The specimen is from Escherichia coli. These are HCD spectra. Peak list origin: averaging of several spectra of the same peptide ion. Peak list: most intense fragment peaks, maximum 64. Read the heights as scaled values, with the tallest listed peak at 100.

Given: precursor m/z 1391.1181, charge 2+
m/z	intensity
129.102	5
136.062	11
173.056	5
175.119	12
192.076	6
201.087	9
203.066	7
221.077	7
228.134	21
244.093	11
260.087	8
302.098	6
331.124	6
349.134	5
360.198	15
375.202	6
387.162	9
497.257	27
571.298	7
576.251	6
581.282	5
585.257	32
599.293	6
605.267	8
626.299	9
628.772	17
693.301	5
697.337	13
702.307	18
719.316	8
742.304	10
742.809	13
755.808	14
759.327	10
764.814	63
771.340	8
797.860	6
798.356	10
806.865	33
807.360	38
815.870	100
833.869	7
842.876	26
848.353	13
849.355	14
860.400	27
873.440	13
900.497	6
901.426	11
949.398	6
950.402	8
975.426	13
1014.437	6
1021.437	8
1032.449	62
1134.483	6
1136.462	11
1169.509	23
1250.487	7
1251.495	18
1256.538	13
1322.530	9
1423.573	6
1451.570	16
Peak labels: 175.12 (y1 +R) | 360.20 (y3 +GQ) | 497.26 (y4 +H) | 626.30 (y5 +E) | 697.34 (y6 +A) | 860.40 (y7 +Y) | 975.43 (y8 +D) | 1032.45 (y9 +G) | 1169.51 (y10 +H) | 1256.54 (y11 +S) | 702.31 (y12++ +F) | 759.33 (y13++ +N) | 815.87 (y14++ +L) | 806.87 (b14++) | 1014.44 (y9-H2O) | 693.30 (y12-H2O++) | 807.36 (y14-NH3++) | 797.86 (b14-H2O++) | 798.36 (b14-NH3++) | 173.06 (int. GD) | 201.09 (int. AE) | 228.13 (int. LN) | 244.09 (int. DAG) | 375.20 (int. LNF)
Proposed peptides:
  M[Oxidation]LDAGMNVM[Oxidation]RLNFSHGDYAEHGQR	toss-up, 45%
  MLDAGM[Oxidation]NVM[Oxidation]RLNFSHGDYAEHGQR	long shot, 30%
  M[Oxidation]LDAGM[Oxidation]NVMRLNFSHGDYAEHGQR	long shot, 25%
These differ only in where the modification sits.
Protein: Pyruvate kinase I (pykF, P0AD61)